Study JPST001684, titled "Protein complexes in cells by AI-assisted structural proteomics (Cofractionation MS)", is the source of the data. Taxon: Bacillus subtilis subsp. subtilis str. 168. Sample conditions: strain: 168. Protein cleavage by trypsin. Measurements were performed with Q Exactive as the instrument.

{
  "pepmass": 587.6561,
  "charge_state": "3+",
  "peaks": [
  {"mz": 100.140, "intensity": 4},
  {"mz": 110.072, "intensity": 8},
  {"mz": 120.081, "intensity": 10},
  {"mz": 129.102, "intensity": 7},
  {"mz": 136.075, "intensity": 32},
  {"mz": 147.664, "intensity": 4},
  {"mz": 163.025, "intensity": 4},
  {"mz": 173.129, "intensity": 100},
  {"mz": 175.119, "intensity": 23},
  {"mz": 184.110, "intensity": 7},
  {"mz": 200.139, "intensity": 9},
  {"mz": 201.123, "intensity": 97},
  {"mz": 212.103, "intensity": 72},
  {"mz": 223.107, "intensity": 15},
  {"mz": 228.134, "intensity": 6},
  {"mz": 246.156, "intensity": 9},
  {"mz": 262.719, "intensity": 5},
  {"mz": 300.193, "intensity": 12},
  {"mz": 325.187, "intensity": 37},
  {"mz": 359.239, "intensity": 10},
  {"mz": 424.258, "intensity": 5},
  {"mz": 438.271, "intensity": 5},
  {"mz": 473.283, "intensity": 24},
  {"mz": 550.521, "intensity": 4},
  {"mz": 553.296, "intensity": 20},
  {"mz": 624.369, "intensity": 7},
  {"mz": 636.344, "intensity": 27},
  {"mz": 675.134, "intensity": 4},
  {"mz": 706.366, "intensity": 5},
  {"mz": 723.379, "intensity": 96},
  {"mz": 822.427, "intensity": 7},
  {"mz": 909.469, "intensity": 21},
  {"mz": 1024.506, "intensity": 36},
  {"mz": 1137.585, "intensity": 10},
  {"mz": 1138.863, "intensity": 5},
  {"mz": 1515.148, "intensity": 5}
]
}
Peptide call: SLVPNLLDSVSYNLAR - very strong
Modified residues: none
Molecular formula: C78H129N21O25
Precursor mass error: -0.2 ppm
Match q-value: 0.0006
Protein: Phenylalanine--tRNA ligase beta subunit (pheT, P17922)
Organism: Bacillus subtilis
Measured neutral mass: 1759.946 Da
Peptide ends: one end was not made by the enzyme
Order not shown by the fragments: S1-L2, P4-L6, S9-V10
Fragment annotation: 175.119 is y_1 | 246.156 is y_2 | 359.239 is y_3 | 473.283 is y_4 | 636.344 is y_5 | 723.379 is y_6 | 909.469 is y_8 | 1024.506 is y_9 | 1137.585 is y_10 | 201.123 is b_2 | 300.193 is b_3 | 624.369 is b_6 | 173.129 is a_2 | 184.110 is int PN-CO | 200.139 is int NL-CO | 212.103 is int PN | 228.134 is int NL | 325.187 is int PNL | 438.271 is int PNLL | 553.296 is int PNLLD | 136.075 is immonium Y